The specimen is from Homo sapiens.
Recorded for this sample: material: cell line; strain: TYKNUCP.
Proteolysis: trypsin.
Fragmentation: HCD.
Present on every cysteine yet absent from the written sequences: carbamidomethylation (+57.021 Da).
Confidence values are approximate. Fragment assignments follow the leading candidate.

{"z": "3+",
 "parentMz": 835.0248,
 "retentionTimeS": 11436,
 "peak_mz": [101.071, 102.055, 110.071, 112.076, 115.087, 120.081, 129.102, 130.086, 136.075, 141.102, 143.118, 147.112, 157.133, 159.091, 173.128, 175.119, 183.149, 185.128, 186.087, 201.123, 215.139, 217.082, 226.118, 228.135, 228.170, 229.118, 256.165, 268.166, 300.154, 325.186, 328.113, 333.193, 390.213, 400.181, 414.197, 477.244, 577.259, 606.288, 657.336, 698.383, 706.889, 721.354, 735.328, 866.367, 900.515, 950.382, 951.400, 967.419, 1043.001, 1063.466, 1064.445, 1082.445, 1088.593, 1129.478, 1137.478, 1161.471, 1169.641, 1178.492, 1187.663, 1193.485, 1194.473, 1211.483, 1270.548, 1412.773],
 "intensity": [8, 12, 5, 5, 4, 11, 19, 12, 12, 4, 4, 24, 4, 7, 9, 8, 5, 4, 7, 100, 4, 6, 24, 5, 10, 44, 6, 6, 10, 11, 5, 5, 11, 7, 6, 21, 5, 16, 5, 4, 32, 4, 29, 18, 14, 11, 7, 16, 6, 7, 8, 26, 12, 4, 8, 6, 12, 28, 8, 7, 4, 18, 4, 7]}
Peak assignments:
147.112 → y1 +K
333.193 → y2 +W
390.213 → y3 +G
477.244 → y4 +S
606.288 → y5 +E
735.328 → y6 +E
866.367 → y7 +M
967.419 → y8 +T
1082.445 → y9 +D
1211.483 → y10 +E
1137.478 → y19 2+
229.118 → b2 +DI
300.154 → b3 +A
414.197 → b4 +N
577.259 → b5 +Y
1063.466 → b9
1178.492 → b10 +D
129.102 → y1-H2O
130.086 → y1-NH3
950.382 → y8-NH3
1193.485 → y10-H2O
1161.471 → b10-NH3
201.123 → a2
157.133 → internal IA-CO
185.128 → internal IA
186.087 → internal AN
217.082 → internal DT
102.055 → imm(E)
136.075 → imm(Y)
159.091 → imm(W)
Peptide: DIANYNKEDDIEDTMEESGWK at M+1
Confidence: 0.90
Formula: C105H156N26O43S
Explained intensity: 64%
Cleavages seen: 16 of 20
Protein: Transmembrane 9 superfamily member 4 (TM9SF4, Q92544)
Protein's organism: Homo sapiens